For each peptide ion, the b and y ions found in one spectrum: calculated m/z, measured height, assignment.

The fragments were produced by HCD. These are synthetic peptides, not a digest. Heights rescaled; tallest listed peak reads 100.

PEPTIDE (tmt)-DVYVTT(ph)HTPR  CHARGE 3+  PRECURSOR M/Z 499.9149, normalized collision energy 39
* 175.119/17.0 y_1
* 255.643/12.0 y_4^2+
* 272.172/19.0 y_2
* 345.197/26.0 b_1
* 373.219/24.0 y_3
* 444.266/82.0 b_2
* 510.278/18.0 y_4
* 607.329/100.0 b_3
* 706.397/20.0 b_4
* 807.445/2.0 b_5

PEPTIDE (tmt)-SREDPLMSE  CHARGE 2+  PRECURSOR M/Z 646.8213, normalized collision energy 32
* 148.060/3.4 y_1
* 235.092/15.5 y_2
* 359.190/100.0 b_4^2+
* 366.133/6.9 y_3
* 407.716/3.4 b_5^2+
* 464.258/17.2 b_6^2+
* 529.779/29.3 b_7^2+
* 573.295/15.5 b_8^2+
* 576.270/25.9 y_5
* 602.346/1.7 b_3
* 717.373/48.3 b_4
* 927.510/6.9 b_6
* 1058.550/5.2 b_7

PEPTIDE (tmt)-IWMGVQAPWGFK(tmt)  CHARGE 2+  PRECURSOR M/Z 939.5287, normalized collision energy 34
* 343.254/79.0 b_1
* 376.276/39.0 y_1
* 523.344/17.0 y_2
* 529.334/47.0 b_2
* 580.366/42.0 y_3
* 660.374/27.0 b_3
* 717.396/38.0 b_4
* 766.445/11.0 y_4
* 816.464/30.0 b_5
* 863.498/100.0 y_5
* 934.535/29.0 y_6
* 944.523/40.0 b_6
* 1015.560/31.0 b_7
* 1062.593/13.0 y_7
* 1161.662/4.0 y_8
* 1218.683/14.0 y_9
* 1298.692/2.0 b_9
* 1349.724/8.0 y_10
* 1355.713/2.0 b_10
* 1502.782/2.0 b_11
* 1535.803/10.0 y_11